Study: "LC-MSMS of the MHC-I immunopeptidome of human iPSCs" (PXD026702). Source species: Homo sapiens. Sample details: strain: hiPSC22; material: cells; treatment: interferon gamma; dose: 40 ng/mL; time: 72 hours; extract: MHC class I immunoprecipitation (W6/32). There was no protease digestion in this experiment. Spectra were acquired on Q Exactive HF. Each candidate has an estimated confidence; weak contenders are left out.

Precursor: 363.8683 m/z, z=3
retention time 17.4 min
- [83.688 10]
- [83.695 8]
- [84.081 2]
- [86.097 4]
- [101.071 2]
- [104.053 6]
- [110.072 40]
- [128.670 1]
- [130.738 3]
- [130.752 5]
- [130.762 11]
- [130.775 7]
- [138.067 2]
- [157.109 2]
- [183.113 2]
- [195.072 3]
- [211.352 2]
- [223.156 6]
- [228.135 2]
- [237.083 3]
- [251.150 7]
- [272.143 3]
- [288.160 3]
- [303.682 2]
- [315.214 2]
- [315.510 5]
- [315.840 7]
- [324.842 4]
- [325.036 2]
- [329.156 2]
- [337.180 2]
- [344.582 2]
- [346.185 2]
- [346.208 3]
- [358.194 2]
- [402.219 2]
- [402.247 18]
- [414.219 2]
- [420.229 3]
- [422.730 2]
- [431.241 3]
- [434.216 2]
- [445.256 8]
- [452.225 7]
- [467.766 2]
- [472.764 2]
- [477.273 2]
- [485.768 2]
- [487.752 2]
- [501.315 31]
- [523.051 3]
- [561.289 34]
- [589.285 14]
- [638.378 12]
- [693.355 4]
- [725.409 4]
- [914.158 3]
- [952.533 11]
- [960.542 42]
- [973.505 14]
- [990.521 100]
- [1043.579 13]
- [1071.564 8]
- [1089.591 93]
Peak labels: 402.247 y3+; 501.315 y4+; 638.378 y5+; 725.409 y6+; 420.229 y7++; 952.533 y8+; 251.150 b2+; 452.225 b4+; 589.285 b5+; 422.730 b7++; 228.135 y2-H2O+; 467.766 y8-H2O++; 434.216 b4-H2O+; 414.219 b7-NH3++; 223.156 a2+; 561.289 a5+; 358.194 p-NH3+++; 1089.591 p+; 86.097 immonium L/I; 101.071 immonium Q; 110.072 immonium H
Top hit: HLNSHVRQV
P(correct): 99%
PTMs: none | Elemental formula: C46H76N18O13 | Calculated mass: 1088.5839 Da | Share of listed intensity explained: 49% | Bond coverage: 7 of 8 | Taxon: Homo sapiens